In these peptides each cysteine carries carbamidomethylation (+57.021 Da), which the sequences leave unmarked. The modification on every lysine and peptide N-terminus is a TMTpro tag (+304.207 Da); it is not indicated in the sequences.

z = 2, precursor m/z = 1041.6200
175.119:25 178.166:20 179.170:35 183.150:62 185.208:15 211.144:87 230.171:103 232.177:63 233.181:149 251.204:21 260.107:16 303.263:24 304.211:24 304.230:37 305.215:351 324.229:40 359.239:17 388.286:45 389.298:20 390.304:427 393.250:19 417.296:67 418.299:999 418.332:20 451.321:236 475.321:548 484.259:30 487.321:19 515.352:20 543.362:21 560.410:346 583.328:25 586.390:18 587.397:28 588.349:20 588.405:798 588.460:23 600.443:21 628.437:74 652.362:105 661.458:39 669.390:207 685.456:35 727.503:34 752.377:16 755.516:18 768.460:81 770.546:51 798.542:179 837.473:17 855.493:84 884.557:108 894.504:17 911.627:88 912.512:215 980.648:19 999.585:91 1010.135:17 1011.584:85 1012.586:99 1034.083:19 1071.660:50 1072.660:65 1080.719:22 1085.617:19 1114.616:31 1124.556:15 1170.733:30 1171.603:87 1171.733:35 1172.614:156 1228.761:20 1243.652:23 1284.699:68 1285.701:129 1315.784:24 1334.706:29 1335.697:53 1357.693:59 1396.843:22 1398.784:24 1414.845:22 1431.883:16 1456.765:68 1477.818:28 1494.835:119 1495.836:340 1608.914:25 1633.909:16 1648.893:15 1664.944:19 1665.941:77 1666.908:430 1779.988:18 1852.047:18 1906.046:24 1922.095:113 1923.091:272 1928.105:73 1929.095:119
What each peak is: 418.299 (b1) | 588.405 (b3) | 475.321 (b2) | 390.304 (a1) | 305.215 (intact tag) | 560.410 (a3) | 451.321 (y1) | 912.512 (y5) | 669.390 (y2) | 798.542 (b5) | 1494.835 (y10) | 652.362 (y2-NH3) | 1012.586 (y6 iso1) | 911.627 (b6) | 1171.603 (y7) | 211.144 (internal LP) | 1011.584 (y6) | 855.493 (y4) | 768.460 (y3) | 1284.699 (y8) | 1072.660 (b7 iso1) | 183.150 (internal LP-CO) | 770.546 (a5) | 1071.660 (b7) | 324.229 (internal LPI) | 1171.733 (b8 iso1) | 685.456 (b4) | 484.259 (internal PILC) | 1170.733 (b8) | 1477.818 (y10-NH3) | 583.328 (internal PILCV) | 1664.944 (y12) | 894.504 (y5-H2O) | 837.473 (y4-H2O) | 260.107 (internal CV)
What it could be: {"IGLPILCVGSVW[Dioxidation]K": 0.90}
Mods: dioxidation on W12
Chemical formula: C84[13C]14H162N18[15N]4O24S
Precursor mass error: +2.4 ppm
Explained intensity: 62%
Measured neutral mass: 2081.225 Da
Residues the ladder does not order: none

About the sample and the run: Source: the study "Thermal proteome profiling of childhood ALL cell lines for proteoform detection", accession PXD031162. The biological material was derived from Homo sapiens. Sample conditions: material: cells; health: childhood B cell precursor acute lymphoblastic leukemia; extract: soluble protein after heat treatment; fraction: 56. Digested with trypsin. Spectra from Q Exactive HF, fragmentation method HCD.